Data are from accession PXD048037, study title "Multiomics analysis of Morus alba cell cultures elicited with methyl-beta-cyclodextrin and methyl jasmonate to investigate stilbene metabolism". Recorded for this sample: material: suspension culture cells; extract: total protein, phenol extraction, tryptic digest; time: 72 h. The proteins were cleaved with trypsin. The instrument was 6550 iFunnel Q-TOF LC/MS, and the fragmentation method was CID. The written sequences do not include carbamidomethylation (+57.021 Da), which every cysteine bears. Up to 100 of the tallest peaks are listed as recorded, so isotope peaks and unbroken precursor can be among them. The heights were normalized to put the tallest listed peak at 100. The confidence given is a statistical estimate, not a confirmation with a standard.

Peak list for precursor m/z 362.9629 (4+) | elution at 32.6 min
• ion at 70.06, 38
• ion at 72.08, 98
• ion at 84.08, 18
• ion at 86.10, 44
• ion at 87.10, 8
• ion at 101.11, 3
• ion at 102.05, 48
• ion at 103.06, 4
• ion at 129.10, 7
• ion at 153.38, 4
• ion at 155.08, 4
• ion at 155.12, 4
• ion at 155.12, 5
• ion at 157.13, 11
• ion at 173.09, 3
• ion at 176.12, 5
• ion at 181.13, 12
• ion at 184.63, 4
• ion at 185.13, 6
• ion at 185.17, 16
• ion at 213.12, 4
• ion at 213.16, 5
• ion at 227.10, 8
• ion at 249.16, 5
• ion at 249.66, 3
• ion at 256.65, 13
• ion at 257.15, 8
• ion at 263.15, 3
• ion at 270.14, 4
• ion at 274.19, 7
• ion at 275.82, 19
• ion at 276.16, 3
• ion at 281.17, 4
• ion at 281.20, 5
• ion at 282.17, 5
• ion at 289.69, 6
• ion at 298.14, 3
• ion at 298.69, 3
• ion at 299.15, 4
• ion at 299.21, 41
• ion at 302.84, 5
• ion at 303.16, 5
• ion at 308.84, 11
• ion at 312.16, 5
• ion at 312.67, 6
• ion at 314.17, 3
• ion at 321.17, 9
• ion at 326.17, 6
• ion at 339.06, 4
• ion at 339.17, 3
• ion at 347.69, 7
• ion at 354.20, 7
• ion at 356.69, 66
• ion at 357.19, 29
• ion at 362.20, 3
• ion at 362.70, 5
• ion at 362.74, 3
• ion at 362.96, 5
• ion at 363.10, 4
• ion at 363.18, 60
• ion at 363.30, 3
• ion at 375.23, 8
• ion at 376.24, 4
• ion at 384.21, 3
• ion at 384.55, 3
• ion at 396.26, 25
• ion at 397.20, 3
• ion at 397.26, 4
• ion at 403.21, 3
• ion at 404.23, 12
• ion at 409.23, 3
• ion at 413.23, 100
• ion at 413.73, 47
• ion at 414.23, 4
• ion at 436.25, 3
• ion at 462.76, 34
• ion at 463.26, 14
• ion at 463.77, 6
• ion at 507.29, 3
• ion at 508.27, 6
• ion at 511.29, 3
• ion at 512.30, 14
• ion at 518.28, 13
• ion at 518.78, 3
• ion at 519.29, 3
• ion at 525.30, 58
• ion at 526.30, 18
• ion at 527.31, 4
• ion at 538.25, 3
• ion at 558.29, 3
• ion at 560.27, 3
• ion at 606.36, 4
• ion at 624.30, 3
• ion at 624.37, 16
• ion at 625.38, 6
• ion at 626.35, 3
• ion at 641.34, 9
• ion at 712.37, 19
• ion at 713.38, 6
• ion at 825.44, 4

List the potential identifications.
KVAPEVIAEHTVR, 0.99

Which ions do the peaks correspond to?
- Imm-P, 70.06
- Imm-V, 72.08
- Imm-K-NH3, 84.08
- Imm-L/I, 86.10
- Imm-L/I M+1, 87.10
- a1, 101.11
- Imm-E, 102.05
- Imm-E M+1, 103.06
- int(VI-CO), 185.17
- int(VI), 213.16
- int(PE), 227.10
- y4²⁺, 256.65
- y4²⁺ M+1, 257.15
- b5²⁺, 263.15
- y2, 274.19
- y7³⁺, 275.82
- b3-H2O, 281.20
- b3, 299.21
- y5-H2O²⁺, 312.16
- int(IAE), 314.17
- y5²⁺, 321.17
- int(PEV), 326.17
- y6-H2O²⁺, 347.69
- y6²⁺, 356.69
- y3, 375.23
- y10³⁺, 384.21
- y10³⁺ M+1, 384.55
- b4, 396.26
- y7-H2O²⁺, 404.23
- y7²⁺, 413.23
- y7²⁺ M+1, 413.73
- y8²⁺, 462.76
- y8²⁺ M+1, 463.26
- b5-H2O, 507.29
- b5-NH3, 508.27
- y4, 512.30
- y9-H2O²⁺, 518.28
- b5, 525.30
- b5 M+1, 526.30
- b5 M+2, 527.31
- b6-H2O, 606.36
- b6, 624.37
- y6, 712.37
- y6 M+1, 713.38

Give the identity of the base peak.
The peak at m/z 413.23 is y7²⁺: the last 7 residues (IAEHTVR), charge 2+.

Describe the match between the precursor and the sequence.
Theory gives m/z 362.9610; the error is then +5.4 ppm.